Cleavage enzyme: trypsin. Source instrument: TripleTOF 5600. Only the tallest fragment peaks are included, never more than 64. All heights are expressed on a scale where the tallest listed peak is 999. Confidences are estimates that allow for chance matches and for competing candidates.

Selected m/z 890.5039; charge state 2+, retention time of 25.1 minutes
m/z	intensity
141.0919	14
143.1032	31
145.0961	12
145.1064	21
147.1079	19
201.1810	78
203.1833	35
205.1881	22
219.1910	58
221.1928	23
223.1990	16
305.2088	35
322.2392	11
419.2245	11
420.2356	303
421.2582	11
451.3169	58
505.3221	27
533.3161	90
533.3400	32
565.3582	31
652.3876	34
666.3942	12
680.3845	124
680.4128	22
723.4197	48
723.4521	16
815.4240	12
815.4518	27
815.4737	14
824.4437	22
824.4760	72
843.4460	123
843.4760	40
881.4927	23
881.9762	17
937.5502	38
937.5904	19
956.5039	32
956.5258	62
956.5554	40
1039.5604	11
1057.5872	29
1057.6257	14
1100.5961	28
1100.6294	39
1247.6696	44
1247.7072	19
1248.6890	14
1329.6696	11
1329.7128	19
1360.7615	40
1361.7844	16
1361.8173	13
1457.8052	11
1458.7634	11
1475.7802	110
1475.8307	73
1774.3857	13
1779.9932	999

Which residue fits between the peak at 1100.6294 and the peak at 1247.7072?
Measured gap 147.0778 versus residue mass 147.0684: a match to phenylalanine (F).

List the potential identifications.
(itraq8)-DIFYITGTNK(itraq8)
Est. probability: 0.99

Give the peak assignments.
305.2088: intact tag, 420.2356: b1, 451.3169: y1, 505.3221: a2, 533.3161: b2, 565.3582: y2, 652.3876: a3, 666.3942: y3, 680.3845: b3, 723.4197: y4, 815.4518: a4, 824.4760: y5, 843.4460: b4, 881.4927: precursor-18^2+, 881.9762: precursor-17^2+, 937.5502: y6, 956.5258: b5, 1039.5604: b6-18, 1057.5872: b6, 1100.6294: y7, 1247.7072: y8, 1329.7128: b9, 1360.7615: y9, 1779.9932: precursor

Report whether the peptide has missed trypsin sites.
None were missed.

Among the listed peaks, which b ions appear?
b1, b2, b3, b4, b5, b6 and b9.

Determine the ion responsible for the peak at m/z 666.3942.
m/z 666.3942: y3, the last 3 residues (TNK), charge 1+.

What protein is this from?
Endoplasmin homolog (Ahy_A07g034704, A0A445CCH7), residues 565 to 574 (not unique: other genes encoding it, 1).